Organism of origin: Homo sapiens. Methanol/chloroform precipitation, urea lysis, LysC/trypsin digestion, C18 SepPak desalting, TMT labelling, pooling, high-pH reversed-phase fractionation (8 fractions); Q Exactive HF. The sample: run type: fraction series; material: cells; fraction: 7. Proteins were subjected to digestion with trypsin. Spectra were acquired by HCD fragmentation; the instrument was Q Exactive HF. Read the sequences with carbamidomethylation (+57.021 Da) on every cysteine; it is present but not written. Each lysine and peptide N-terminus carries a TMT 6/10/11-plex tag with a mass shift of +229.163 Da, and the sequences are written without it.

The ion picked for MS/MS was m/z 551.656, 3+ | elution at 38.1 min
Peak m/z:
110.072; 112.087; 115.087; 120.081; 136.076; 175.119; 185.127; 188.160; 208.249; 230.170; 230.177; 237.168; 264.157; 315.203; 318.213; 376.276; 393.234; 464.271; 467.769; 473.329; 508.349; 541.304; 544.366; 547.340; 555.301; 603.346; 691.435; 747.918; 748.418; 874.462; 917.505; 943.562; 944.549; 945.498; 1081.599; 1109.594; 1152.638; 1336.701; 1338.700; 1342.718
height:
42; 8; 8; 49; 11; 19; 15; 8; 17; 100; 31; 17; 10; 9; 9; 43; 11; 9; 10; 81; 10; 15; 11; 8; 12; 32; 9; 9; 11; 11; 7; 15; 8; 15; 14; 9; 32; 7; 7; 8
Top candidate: YARPSSAFAPK
Confidence: 0.99
Alternative assignments: none found
Modified residues: only the fixed ones
Explained intensity: 58%
Bonds covered: 6 of 10
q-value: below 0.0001
Species: Homo sapiens
Precursor neutral mass: 1651.946 Da
Residues whose order the peaks leave open: R3-A7
Fragment matches: y(1) 376.276 | y(2) 473.329 | y(2)²⁺ 237.168 | y(3) 544.366 | y(4) 691.435 | b(1) 393.234 | b(2) 464.271 | b(8) 1109.594 | b(8)²⁺ 555.301 | b(3)-NH3 603.346 | b(6)-NH3 874.462 | b(7)-NH3 945.498 | a(8) 1081.599 | immonium R-NH3 112.087 | immonium F 120.081 | immonium Y 136.076 | tag ion 230.170